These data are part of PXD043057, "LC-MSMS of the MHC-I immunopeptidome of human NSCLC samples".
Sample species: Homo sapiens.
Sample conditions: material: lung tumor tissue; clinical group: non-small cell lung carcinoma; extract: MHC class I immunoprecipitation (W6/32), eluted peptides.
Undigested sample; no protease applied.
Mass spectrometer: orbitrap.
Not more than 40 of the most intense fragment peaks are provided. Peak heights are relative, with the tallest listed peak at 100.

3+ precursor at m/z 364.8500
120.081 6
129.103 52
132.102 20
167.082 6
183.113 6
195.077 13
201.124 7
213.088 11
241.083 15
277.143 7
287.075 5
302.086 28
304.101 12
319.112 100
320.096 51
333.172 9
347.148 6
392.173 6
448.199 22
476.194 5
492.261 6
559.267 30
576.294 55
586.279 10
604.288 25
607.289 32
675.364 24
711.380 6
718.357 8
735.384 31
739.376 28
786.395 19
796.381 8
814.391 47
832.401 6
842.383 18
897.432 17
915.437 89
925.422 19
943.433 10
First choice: EEVKDRCTL
Assignment confidence: high, 99%
Also possible: none
Modifications: none | Formula: C44H77N13O17S | Monoisotopic mass: 1091.5281 Da | Intensity explained: 19% | Bond coverage: 4 of 8 | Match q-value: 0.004 | Source protein: Cofilin-1 (CFL1, P23528) | Position in protein: 141-149 | Observed mass: 1091.528 Da | Order not shown by the fragments: E1-V3, R6-T8
Fragment assignments: 132.102 (y1) | 241.083 (b2-H2O) | 492.261 (y4) | 607.289 (y5) | 718.357 (y6-NH3) | 735.384 (y6) | 739.376 (b6-H2O) | 842.383 (b7-H2O) | 943.433 (b8-H2O)